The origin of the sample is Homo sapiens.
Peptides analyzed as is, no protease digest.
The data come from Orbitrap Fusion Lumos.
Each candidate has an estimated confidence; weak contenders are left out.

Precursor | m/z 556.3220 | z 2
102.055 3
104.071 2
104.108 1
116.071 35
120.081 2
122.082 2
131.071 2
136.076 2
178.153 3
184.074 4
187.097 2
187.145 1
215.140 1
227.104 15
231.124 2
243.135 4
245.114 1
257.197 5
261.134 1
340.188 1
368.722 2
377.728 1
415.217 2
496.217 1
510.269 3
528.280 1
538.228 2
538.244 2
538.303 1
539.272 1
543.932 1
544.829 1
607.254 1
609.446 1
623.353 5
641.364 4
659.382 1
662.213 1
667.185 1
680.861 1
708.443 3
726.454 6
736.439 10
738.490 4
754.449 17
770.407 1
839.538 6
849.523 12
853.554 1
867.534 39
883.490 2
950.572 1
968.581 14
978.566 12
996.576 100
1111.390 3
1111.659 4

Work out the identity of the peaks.
116.071 -> y1, 245.114 -> y2, 853.554 -> y7, 528.280 -> b4, 641.364 -> b5, 754.449 -> b6, 377.728 -> b6^2, 867.534 -> b7, 996.576 -> b8, 227.104 -> y2-H2O, 340.188 -> y3-H2O, 510.269 -> b4-H2O, 623.353 -> b5-H2O, 736.439 -> b6-H2O, 368.722 -> b6-H2O^2, 849.523 -> b7-H2O, 978.566 -> b8-H2O, 102.055 -> a1, 726.454 -> a6, 839.538 -> a7, 968.581 -> a8, 215.140 -> int EL-CO, 243.135 -> int EL

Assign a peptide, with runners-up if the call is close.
{"EELRLILEP": "99%"}

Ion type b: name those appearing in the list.
b4, b5, b6, b7 and b8.

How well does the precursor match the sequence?
Calculated m/z: 556.3215; error: +0.9 ppm.

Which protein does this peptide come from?
Midasin (MDN1, Q9NU22), residues 5329 to 5337.

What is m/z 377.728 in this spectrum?
Peak m/z 377.728 -> b6^2: the first 6 residues (EELRLI), charge 2+.